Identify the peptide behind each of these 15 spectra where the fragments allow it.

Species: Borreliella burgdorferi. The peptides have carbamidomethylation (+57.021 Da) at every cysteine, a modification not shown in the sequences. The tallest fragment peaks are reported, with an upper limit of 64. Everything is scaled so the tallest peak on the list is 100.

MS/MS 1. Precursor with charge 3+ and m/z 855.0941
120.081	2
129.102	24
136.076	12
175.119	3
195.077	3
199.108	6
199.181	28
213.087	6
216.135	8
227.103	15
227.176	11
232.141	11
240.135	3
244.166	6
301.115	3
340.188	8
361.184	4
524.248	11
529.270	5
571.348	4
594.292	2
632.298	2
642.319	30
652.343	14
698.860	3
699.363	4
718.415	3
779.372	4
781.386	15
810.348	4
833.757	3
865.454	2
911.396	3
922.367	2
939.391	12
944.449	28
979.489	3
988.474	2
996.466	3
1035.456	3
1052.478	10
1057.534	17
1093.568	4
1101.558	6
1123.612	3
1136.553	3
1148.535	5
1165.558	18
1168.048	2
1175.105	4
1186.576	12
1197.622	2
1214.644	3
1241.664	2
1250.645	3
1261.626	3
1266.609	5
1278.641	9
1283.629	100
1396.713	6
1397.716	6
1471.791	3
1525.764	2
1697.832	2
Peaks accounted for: 1283.629 is y10, 642.319 is y10++, 199.181 is a2, 944.449 is y7, 1165.558 is b10, 1057.534 is y8, 781.386 is y6, 227.103 is PE internal, 652.343 is y5, 1186.576 is y9, 136.076 is Imm-Y, 227.176 is b2, 524.248 is y4, 232.141 is y2, 1278.641 is b11, 216.135 is SK internal, 340.188 is EIP internal, 199.108 is PE-CO internal, 1397.716 is y11 isotope, 1396.713 is y11, 1101.558 is b10-CH4SO, 1266.609 is y10-NH3, 529.270 is y8++, 1148.535 is b10-NH3, 571.348 is b5, 699.363 is y11++ isotope, 361.184 is y3, 1214.644 is b11-CH4SO, 698.860 is y11++, 175.119 is y1, 1261.626 is b11-NH3, 301.115 is NGE internal, 979.489 is b8, 1250.645 is a11, 718.415 is b6, 1168.048 is y19++, 1525.764 is y12, 120.081 is Imm-F, 865.454 is b7, 632.298 is PELYE internal
Ranked matches:
* LISKEFM(ox)NGEIPELYEKYEGR at M+2: 99%
Chemical formula: C115H177N27O37S
Monoisotopic mass: 2560.2519 Da
Measured neutral mass: 2562.260 Da (M+2 peak)
Order not fixed by the main ion series: S3-E5

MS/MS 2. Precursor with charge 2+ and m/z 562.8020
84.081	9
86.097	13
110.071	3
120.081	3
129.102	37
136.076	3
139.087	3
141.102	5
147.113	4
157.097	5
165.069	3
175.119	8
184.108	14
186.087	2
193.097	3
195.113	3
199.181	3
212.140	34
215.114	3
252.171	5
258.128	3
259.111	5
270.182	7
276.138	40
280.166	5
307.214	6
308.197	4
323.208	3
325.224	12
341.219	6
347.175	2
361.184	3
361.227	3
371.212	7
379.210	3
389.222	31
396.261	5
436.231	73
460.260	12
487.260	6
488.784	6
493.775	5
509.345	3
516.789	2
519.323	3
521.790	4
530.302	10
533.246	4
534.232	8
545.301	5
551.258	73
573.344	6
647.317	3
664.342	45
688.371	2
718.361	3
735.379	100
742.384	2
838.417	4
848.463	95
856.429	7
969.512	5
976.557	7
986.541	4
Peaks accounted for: 735.379 is y7, 848.463 is y8, 551.258 is y5, 436.231 is y4, 664.342 is y6, 276.138 is b2, 212.140 is b2-CH4SO, 389.222 is b3, 86.097 is Imm-L/I, 325.224 is b3-CH4SO, 460.260 is b4, 530.302 is parent-CH4SO++, 84.081 is Imm-K-NH3, 175.119 is y1, 534.232 is y5-NH3, 371.212 is b3-H2O, 976.557 is y9, 488.784 is y9++, 573.344 is b5, 396.261 is b4-CH4SO, 259.111 is b2-NH3, 258.128 is b2-H2O, 120.081 is Imm-F, 509.345 is b5-CH4SO, 215.114 is y2-NH3, 379.210 is y3, 647.317 is y6-NH3, 361.227 is a3, 688.371 is b6
Ranked matches:
* M(ox)KLAIN(deam)GFGR at M+1: 99%
Chemical formula: C49H82N14O14S
Monoisotopic mass: 1122.5856 Da
Measured neutral mass: 1123.589 Da (M+1 peak)
Order not fixed by the main ion series: F8-G9

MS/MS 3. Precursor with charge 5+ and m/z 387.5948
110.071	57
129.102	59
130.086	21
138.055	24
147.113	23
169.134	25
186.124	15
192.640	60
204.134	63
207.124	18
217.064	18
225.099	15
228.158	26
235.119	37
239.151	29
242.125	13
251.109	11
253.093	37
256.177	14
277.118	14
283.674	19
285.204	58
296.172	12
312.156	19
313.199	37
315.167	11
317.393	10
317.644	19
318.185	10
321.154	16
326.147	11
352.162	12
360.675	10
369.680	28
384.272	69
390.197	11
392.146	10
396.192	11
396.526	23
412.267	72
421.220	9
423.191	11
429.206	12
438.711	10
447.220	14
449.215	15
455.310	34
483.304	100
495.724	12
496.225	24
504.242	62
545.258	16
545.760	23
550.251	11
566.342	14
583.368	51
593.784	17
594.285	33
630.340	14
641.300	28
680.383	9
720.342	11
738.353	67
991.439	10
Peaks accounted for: no ion series assigned
Ranked matches: none found
Measured neutral mass: 1932.938 Da

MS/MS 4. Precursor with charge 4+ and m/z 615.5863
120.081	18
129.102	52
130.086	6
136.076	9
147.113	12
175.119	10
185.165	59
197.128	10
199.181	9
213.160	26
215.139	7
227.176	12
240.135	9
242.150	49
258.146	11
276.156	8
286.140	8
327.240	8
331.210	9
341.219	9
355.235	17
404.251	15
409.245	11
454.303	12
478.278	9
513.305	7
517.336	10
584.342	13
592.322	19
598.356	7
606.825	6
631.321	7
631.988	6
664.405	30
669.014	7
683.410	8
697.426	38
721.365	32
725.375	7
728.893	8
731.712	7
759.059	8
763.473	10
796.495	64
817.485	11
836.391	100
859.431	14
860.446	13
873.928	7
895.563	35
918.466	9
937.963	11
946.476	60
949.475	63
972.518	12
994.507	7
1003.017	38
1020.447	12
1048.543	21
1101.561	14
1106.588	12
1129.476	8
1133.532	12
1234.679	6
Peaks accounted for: 946.476 is y16++, 129.102 is y1-H2O, 242.150 is b3, 1003.017 is y17++, 664.405 is y5, 120.081 is Imm-F, 355.235 is b4, 404.251 is y3, 860.446 is y14++, 147.113 is y1, 1106.588 is y9, 454.303 is b5, 937.963 is y16-NH3++, 258.146 is y2-H2O, 763.473 is y6, 517.336 is y4, 286.140 is LGD internal, 276.156 is y2, 327.240 is a4, 994.507 is y17-NH3++, 631.321 is y16+++, 669.014 is y17+++, 130.086 is y1-NH3, 1234.679 is y10
Ranked matches:
* GALLVLGDNEELKNNDVFIKEK at M+1: 90%
Chemical formula: C109H180N28O36
Monoisotopic mass: 2457.3115 Da
Measured neutral mass: 2458.316 Da (M+1 peak)
Order not fixed by the main ion series: G1-L3, G7-D8, N9-L12, N14-D16

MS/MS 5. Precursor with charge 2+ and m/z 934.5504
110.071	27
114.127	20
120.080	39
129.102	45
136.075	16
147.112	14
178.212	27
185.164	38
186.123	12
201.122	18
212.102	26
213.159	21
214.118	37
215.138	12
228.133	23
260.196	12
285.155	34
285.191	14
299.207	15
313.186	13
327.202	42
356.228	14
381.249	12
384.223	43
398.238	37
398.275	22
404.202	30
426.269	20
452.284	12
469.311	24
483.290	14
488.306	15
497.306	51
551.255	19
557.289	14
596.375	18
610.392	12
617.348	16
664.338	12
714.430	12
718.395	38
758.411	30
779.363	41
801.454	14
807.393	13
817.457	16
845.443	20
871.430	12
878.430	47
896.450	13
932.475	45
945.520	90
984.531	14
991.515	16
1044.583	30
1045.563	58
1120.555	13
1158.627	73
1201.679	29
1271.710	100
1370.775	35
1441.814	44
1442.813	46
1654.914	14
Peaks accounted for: 1271.710 is y12, 945.520 is y9, 1158.627 is y11, 497.306 is b6, 1442.813 is y14 isotope, 129.102 is y1-H2O, 1441.814 is y14, 384.223 is INVG internal, 327.202 is b4, 185.164 is a2, 718.395 is y6, 214.118 is VGG internal, 398.238 is AVIN internal, 1370.775 is y13, 285.155 is GGVA internal, 1044.583 is y10, 469.311 is a6, 228.133 is GVA internal, 398.275 is a5, 213.159 is b2, 426.269 is b5, 596.375 is b7, 817.457 is y7, 617.348 is y5, 299.207 is a4, 488.306 is y4, 147.112 is y1, 313.186 is VGGV internal, 260.196 is y2
Ranked matches:
* LVGGVAVINVGAVTEVELK at M+1: 90%
Chemical formula: C84H147N21O26
Monoisotopic mass: 1866.0826 Da
Measured neutral mass: 1867.086 Da (M+1 peak)
Order not fixed by the main ion series: L1-V2, G11-A12, V16-E17

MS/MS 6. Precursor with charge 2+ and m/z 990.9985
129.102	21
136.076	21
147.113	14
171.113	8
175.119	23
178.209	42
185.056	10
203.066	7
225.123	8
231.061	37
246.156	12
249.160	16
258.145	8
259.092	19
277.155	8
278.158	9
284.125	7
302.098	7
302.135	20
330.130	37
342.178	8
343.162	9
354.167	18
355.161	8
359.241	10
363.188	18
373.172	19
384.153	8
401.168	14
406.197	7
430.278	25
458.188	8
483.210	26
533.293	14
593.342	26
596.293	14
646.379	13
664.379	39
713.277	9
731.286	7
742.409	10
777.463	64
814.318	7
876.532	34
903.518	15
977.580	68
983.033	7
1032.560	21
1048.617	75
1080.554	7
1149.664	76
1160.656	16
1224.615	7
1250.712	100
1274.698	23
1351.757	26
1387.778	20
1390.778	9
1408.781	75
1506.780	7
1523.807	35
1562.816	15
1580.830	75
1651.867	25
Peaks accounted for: 1250.712 is y12, 1149.664 is y11, 1580.830 is y16, 1048.617 is y10, 1408.781 is y14, 977.580 is y9, 777.463 is y7, 664.379 is y6, 231.061 is b2, 330.130 is b3, 1523.807 is y15, 876.532 is y8, 1351.757 is y13, 593.342 is y5, 430.278 is y4, 1651.867 is y17, 175.119 is y1, 136.076 is Imm-Y, 302.135 is a3, 373.172 is a4, 1562.816 is y16-H2O, 401.168 is b4, 246.156 is y2, 359.241 is y3, 713.277 is b8-H2O, 1390.778 is y14-H2O, 343.162 is DVAG internal, 458.188 is b5, 171.113 is VA internal, 814.318 is b9-H2O, 731.286 is b8, 1506.780 is y15-NH3, 203.066 is a2
Ranked matches:
* N(deam)DVAGDGTTTATVLAYAIAR: 99%
Chemical formula: C84H137N23O32
Monoisotopic mass: 1979.9800 Da
Mass error: +1.2 ppm
Measured neutral mass: 1979.982 Da
Order not fixed by the main ion series: N1-D2

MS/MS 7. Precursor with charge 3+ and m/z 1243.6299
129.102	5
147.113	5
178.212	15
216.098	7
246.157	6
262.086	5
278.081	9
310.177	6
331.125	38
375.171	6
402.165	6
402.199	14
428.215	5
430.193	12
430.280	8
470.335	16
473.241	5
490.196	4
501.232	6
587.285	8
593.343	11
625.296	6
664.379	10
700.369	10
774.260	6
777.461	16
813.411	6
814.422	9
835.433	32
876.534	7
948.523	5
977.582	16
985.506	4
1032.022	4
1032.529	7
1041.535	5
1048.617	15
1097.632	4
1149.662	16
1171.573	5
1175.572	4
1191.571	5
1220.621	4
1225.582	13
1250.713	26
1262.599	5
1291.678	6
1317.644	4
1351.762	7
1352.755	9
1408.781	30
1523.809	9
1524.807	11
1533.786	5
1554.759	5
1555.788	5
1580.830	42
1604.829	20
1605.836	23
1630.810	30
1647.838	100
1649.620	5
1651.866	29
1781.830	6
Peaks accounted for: no ion series assigned
Ranked matches: not identified
Measured neutral mass: 3727.868 Da

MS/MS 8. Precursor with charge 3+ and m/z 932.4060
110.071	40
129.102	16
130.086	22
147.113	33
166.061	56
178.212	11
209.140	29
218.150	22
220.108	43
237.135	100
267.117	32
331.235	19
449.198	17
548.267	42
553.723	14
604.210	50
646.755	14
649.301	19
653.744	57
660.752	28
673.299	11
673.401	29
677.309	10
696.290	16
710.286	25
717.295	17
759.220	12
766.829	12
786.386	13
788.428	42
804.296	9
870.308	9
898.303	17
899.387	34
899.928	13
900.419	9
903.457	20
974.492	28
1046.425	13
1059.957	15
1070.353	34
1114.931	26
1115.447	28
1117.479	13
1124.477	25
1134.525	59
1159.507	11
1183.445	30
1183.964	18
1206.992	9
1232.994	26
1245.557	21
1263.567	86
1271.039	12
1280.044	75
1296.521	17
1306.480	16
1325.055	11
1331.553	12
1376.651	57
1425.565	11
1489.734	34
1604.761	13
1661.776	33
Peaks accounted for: 237.135 is VH internal, 1263.567 is y11, 1134.525 is y10, 1376.651 is y12, 788.428 is y7, 110.071 is Imm-H, 1489.734 is y13, 147.113 is y1, 1661.776 is y15, 209.140 is VH-CO internal, 673.401 is y6, 974.492 is y9, 1124.477 is y19++, 218.150 is y2, 130.086 is y1-NH3, 1245.557 is y11-H2O, 903.457 is y8, 331.235 is y3, 129.102 is y1-H2O, 1059.957 is y18++, 1604.761 is y14, 899.928 is y16++, 900.419 is y16++ isotope
Ranked matches:
* KVHT(ph)ECCHGDLLECADDRADLAK at M+2: 90%
Chemical formula: C109H178N35O43PS3
Monoisotopic mass: 2792.1718 Da
Measured neutral mass: 2794.196 Da (M+2 peak)
Order not fixed by the main ion series: K1-T4, R18-D20

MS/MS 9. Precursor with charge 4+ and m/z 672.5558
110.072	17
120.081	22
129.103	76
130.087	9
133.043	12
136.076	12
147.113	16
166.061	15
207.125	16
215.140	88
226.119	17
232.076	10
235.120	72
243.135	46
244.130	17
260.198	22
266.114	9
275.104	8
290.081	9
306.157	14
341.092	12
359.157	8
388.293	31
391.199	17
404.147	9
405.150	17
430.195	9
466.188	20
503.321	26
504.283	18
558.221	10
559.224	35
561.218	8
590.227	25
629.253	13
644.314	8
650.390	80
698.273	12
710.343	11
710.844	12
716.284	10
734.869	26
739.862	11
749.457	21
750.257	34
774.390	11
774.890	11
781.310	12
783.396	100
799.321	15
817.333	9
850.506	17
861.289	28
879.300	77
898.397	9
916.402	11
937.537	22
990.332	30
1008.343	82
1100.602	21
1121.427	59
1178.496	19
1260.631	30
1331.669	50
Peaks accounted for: 783.396 is y13++, 215.140 is a2, 650.390 is y5, 129.103 is y1-H2O, 235.120 is PH internal, 1121.427 is b9, 1331.669 is y11, 243.135 is b2, 388.293 is y3, 1260.631 is y10, 503.321 is y4, 734.869 is y12++, 260.198 is y2, 120.081 is Imm-F, 937.537 is y8, 749.457 is y6, 1100.602 is y9, 466.188 is PHAC internal, 504.283 is FDKL internal, 850.506 is y7, 391.199 is FDK internal, 110.072 is Imm-H, 244.130 is KD internal, 147.113 is y1, 207.125 is PH-CO internal, 306.157 is PHA internal, 629.253 is PHACY internal, 133.043 is Imm-C(cam), 136.076 is Imm-Y, 774.890 is y13-H2O++ isotope, 774.390 is y13-H2O++, 232.076 is CA internal, 716.284 is PHACYS internal, 290.081 is EC internal, 130.087 is y1-NH3, 430.195 is AKDD internal, 359.157 is KDD internal, 561.218 is b9++
Ranked matches:
* LEECCAKDDPHACYSTVFDKLK at M+1: 99%
Chemical formula: C114H176N30O39S3
Monoisotopic mass: 2685.1873 Da
Measured neutral mass: 2686.194 Da (M+1 peak)
Order not fixed by the main ion series: L1-E2, E3-D9

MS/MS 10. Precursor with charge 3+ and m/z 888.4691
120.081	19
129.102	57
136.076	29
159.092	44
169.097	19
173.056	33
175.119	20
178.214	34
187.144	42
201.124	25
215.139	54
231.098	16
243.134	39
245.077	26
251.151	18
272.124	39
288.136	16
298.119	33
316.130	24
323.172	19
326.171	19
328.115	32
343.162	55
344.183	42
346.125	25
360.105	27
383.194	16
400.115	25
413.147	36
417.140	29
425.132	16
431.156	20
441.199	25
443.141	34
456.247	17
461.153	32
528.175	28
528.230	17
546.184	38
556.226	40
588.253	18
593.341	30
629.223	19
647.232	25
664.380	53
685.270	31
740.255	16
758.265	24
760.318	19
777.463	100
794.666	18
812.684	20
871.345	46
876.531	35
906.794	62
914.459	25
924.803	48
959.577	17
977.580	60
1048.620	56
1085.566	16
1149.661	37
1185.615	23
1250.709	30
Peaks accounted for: no ion series assigned
Ranked matches: no confident match
Measured neutral mass: 2662.385 Da

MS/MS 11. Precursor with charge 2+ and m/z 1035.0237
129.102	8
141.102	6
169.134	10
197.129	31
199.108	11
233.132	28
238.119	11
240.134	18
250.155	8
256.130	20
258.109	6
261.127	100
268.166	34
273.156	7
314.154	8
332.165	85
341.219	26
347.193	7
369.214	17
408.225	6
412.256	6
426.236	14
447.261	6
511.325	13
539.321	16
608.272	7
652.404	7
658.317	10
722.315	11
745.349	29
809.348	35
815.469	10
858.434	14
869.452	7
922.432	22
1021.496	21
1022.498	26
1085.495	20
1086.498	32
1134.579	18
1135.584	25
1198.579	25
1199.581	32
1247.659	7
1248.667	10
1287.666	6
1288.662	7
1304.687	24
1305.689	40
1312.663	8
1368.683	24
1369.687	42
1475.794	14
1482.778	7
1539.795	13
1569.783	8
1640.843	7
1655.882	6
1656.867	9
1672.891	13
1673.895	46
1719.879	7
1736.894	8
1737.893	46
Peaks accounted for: 261.127 is b2, 332.165 is b3, 1673.895 is y16-CH4SO isotope, 1737.893 is y16 isotope, 1369.687 is y12 isotope, 1305.689 is y12-CH4SO isotope, 809.348 is y7, 268.166 is b3-CH4SO, 1199.581 is y10 isotope, 1086.498 is y9 isotope, 197.129 is b2-CH4SO, 745.349 is y7-CH4SO, 233.132 is a2, 1022.498 is y9-CH4SO isotope, 341.219 is GIGI internal, 1135.584 is y10-CH4SO isotope, 1198.579 is y10, 1304.687 is y12-CH4SO, 1368.683 is y12, 922.432 is y8, 1021.496 is y9-CH4SO, 256.130 is PTG internal, 1085.495 is y9, 1134.579 is y10-CH4SO, 369.214 is PTGI internal, 539.321 is PTGIGI internal, 858.434 is y8-CH4SO, 426.236 is PTGIG internal, 1672.891 is y16-CH4SO, 238.119 is PTG-H2O internal, 722.315 is y6, 1248.667 is y11-CH4SO isotope, 658.317 is y6-CH4SO, 129.102 is y1-H2O, 1736.894 is y16, 314.154 is b3-H2O, 608.272 is y5, 347.193 is y3, 1247.659 is y11-CH4SO, 1719.879 is y16-NH3, 447.261 is GILY internal
Ranked matches:
* M(ox)LAPTGIGILYISNNM(ox)AEK at M+1: 75%
* M(ox)LAPTGIGILYISN(deam)NM(ox)AEK: 10%
Deamidation and a 13C precursor both add about 1 Da.
Measured neutral mass: 2068.033 Da (M+1 peak)

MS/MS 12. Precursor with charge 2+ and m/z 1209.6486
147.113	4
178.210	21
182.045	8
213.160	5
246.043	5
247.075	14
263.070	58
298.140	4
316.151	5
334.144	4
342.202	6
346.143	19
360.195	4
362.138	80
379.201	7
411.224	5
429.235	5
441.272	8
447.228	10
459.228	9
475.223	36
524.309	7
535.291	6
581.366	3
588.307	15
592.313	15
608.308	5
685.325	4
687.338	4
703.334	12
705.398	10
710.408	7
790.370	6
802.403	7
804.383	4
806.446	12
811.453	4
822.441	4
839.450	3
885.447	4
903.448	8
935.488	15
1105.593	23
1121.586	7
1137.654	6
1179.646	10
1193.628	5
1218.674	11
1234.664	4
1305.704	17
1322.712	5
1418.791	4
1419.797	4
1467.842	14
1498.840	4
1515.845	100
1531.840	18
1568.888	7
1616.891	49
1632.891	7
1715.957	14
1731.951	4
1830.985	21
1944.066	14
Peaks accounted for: 1515.845 is y15, 362.138 is b3, 263.070 is b2, 1616.891 is y16, 475.223 is b4, 1105.593 is y11, 1830.985 is y18, 1305.704 is y13, 588.307 is b5, 592.313 is y6, 935.488 is y9, 1715.957 is y17, 1944.066 is y19, 703.334 is b6, 806.446 is y8, 1218.674 is y12, 705.398 is y7, 447.228 is a4, 441.272 is VLLD internal, 903.448 is b8, 379.201 is y3, 524.309 is b5-CH4SO, 802.403 is b7, 342.202 is LLD internal, 535.291 is y5, 213.160 is VL internal, 429.235 is LDVT internal, 411.224 is b4-CH4SO, 316.151 is DVT internal, 1419.797 is b14-CH4SO, 1418.791 is y14, 298.140 is b3-CH4SO, 147.113 is y1, 685.325 is b6-H2O, 360.195 is M(ox)VL internal, 334.144 is a3, 885.447 is b8-H2O, 581.366 is PLSLGI internal, 839.450 is b8-CH4SO
Ranked matches:
* DM(ox)VLLDVTPLSLGIETLGGVMTK: 99%
Chemical formula: C106H184N24O35S2
Monoisotopic mass: 2417.2797 Da
Mass error: +1.2 ppm
Measured neutral mass: 2417.283 Da
Order not fixed by the main ion series: D1-M2, G13-I14, G19-V20, M21-T22

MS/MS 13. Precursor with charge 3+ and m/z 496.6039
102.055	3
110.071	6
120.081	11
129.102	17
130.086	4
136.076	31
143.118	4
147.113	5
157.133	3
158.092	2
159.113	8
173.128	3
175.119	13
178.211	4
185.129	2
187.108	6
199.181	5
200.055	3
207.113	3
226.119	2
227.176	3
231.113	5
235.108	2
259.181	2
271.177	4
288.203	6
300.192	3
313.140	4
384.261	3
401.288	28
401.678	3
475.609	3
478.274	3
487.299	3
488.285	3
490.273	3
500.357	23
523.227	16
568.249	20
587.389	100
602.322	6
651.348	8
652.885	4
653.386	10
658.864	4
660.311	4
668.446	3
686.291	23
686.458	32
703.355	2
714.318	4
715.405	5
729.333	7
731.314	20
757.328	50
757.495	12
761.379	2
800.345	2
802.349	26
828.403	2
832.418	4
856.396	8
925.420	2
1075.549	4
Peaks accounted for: no ion series assigned
Ranked matches: none found
Measured neutral mass: 1486.790 Da

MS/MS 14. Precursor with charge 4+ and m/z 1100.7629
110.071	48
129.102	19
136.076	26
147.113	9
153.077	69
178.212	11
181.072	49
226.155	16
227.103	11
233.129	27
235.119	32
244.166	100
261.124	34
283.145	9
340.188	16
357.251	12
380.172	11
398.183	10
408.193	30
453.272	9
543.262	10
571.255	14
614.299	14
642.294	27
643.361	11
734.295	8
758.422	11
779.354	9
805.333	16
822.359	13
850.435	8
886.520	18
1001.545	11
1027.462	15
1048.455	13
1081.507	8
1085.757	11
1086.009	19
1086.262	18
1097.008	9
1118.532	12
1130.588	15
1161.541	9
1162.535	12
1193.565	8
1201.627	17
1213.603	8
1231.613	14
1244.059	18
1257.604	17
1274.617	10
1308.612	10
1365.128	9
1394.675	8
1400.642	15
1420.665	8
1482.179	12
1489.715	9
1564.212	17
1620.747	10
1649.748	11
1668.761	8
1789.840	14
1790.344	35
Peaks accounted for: no ion series assigned
Ranked matches: unknown
Measured neutral mass: 4399.022 Da

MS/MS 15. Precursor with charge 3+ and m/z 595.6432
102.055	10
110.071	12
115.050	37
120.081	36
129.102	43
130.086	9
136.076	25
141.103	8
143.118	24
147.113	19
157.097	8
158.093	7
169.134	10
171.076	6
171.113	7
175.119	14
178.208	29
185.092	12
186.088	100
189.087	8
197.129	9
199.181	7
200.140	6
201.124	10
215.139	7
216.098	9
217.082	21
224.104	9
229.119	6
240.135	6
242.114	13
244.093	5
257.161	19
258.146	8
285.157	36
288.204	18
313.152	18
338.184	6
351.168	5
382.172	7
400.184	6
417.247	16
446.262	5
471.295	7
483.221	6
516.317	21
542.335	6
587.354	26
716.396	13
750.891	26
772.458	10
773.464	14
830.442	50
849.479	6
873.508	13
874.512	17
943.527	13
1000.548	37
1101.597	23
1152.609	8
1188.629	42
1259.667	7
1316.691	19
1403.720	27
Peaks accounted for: 830.442 is y7, 1188.629 is y11, 1000.548 is y9, 285.157 is GIN internal, 1403.720 is y14, 750.891 is y15++, 587.354 is y5, 1101.597 is y10, 516.317 is y4, 1316.691 is y13, 313.152 is PSGA internal, 288.204 is y2, 417.247 is y3, 175.119 is y1, 943.527 is y8, 716.396 is y6, 242.114 is PSG internal, 185.092 is b2, 102.055 is Imm-E, 224.104 is PSG-H2O internal, 216.098 is SGA internal, 157.097 is a2, 158.093 is y1-NH3, 1259.667 is y12, 400.184 is PSGAS internal
Ranked matches:
* (ac)-AAVPSGASTGINEAVELR at M+1: 99%
Chemical formula: C75H126N22O28
Monoisotopic mass: 1782.9112 Da
Measured neutral mass: 1783.908 Da (M+1 peak)
Order not fixed by the main ion series: A1-A2